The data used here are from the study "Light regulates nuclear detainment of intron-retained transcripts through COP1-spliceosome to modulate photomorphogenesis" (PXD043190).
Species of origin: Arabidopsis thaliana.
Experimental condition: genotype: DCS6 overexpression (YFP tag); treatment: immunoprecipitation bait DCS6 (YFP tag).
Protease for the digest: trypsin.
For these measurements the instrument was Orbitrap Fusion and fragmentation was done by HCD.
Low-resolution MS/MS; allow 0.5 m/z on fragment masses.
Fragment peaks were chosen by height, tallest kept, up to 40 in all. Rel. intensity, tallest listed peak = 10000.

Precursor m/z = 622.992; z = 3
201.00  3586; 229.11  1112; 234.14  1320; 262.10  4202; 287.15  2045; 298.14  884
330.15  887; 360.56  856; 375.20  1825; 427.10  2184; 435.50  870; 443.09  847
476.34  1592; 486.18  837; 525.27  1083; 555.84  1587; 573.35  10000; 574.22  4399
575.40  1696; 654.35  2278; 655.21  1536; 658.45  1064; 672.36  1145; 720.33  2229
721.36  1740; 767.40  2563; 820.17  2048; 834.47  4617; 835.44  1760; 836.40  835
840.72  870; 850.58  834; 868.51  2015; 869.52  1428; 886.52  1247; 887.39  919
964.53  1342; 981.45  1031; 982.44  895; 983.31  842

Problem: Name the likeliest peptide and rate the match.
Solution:
1) EVWKEITFNFPTIDK 0.99

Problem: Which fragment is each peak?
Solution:
a2 201.00
b2 229.11
y2 262.10
y5²⁺ 287.15
y3 375.20
y4 476.34
b4-H2O 525.27
y5 573.35
y5+i 574.22
b5 672.36
y6 720.33
b6-H2O 767.40
y13²⁺ 820.17
y7 834.47
y7+i 835.44
b7-H2O 868.51
b7 886.52
y8-NH3 964.53
y8 981.45

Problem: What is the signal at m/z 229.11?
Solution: The signal at m/z 229.11 is annotated b2: the first 2 residues (EV), charge 1+.

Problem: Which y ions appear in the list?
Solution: y2, y3, y4, y5, y6, y7, y8 and y13.

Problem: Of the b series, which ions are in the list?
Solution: b2, b5 and b7.

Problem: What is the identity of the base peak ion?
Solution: The annotation at m/z 573.35 is y5, which stands for the last 5 residues (PTIDK), charge 1+.